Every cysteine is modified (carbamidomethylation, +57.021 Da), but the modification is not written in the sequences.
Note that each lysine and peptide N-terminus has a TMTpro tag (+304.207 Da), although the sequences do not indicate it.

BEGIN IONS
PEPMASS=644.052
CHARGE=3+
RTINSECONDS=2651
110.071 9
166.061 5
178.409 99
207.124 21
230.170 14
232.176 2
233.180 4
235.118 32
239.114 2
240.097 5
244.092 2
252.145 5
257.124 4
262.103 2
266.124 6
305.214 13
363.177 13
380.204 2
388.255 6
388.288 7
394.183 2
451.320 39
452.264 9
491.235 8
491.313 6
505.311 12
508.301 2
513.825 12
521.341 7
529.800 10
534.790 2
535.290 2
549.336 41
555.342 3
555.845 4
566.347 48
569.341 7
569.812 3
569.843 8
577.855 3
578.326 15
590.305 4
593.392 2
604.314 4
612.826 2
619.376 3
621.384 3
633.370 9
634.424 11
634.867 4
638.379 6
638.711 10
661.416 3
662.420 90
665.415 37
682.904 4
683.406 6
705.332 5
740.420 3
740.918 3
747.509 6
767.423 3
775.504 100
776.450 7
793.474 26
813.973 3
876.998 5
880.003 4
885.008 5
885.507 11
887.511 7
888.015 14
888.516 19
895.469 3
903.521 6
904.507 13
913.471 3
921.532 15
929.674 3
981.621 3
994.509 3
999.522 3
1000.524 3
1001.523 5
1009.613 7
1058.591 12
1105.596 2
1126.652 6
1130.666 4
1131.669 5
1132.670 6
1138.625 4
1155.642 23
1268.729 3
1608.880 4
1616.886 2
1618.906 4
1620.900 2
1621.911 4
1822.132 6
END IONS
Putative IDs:
- PFILPHQQVDK, confident, 99%
Modifications: only the fixed ones; Calculated monoisotopic mass: 1929.1333 Da; Bond coverage: 9 of 10; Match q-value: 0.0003; Measured neutral mass: 1929.134 Da; Order not shown by the fragments: P1-F2
Fragment ions:
ion	m/z
b4+	775.504
b3+	662.420
y2+	566.347
b2+	549.336
y1+	451.320
y3+	665.415
internal PH	235.118
y4+	793.474
y7+	1155.642
internal PH-CO	207.124
y5+	921.532
y7++	578.326
internal PHQ	363.177
y5-NH3+	904.507
tag ion	305.214
y6+	1058.591
b6++	505.311
a3+	634.424
p-NH3+++ iso1	638.711
y6++	529.800
y5-H2O++	452.264
immonium H	110.071
b8++	633.370
b7++ iso1	569.843
internal PHQQ	491.235
y4-NH3+	776.450
b7++	569.341
a2+	521.341
b6+	1009.613
b9++ iso1	683.406
y5-H2O+	903.521
internal HQ	266.124
p-NH3+++	638.379
a4+	747.509
internal PHQQVD	705.332
internal PHQQV	590.305
b9++	682.904
y7-NH3+	1138.625
y8++	634.867
internal QQ	257.124
y7-NH3++	569.812
y8+	1268.729
b10++ iso1	740.918
a6+	981.621
b10++	740.420
internal HQQ	394.183

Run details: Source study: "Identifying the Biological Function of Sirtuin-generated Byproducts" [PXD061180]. Sample source (organism): Homo sapiens. Sample conditions: strain: HCT116; material: cell lysate; extract: soluble fraction after 48-58 °C heat gradient; multiplexed treatments: water control, O-acetyl-ADP-ribose, ADP-ribose, nicotinamide, NAD, AMP (1 mM each). Digestion protease: trypsin. The fragmentation method was HCD, and the measurements were made on Orbitrap Fusion Lumos.